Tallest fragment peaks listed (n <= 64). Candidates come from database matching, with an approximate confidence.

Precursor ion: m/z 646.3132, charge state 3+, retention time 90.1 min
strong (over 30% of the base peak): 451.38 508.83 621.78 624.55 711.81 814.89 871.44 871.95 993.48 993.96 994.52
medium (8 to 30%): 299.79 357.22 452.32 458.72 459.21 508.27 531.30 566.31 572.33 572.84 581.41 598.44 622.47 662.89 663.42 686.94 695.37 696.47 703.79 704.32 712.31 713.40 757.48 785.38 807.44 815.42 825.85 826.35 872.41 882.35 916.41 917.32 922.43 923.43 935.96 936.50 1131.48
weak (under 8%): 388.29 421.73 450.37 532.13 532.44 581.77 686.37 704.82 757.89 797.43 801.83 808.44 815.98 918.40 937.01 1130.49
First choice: (tmtpro)-SDYDMVDYLNELR (strong, 90%)
PTMs: a TMTpro tag on the N-terminus
Mass error: -1.6 ppm
Intensity explained: 16%
Bonds covered: 7 of 12
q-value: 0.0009
Source protein: Importin subunit beta-1 (KPNB1, Q14974)
Observed mass: 1935.918 Da
Identified fragments:
b6++ 508.27
y4+ 531.30
y4+ 13C 532.13
b9++ 704.32
b4+ 785.38
y6+ 807.44
b11++ 825.85
b12++ 882.35
b5+ 916.41
b5+ 13C 917.32
y7+ 922.43
b7+ 1130.49

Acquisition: The sample is from Homo sapiens. The sample: material: cultured cells; mixed conditions: mesothelioma patient-derived cell lines 7T, 8T, 13T and healthy primary control cells. The proteins underwent trypsin digestion. Peptides were fragmented with CID and the spectra were recorded on Orbitrap Fusion Lumos. The fragment scans are low resolution (about ±0.5 m/z).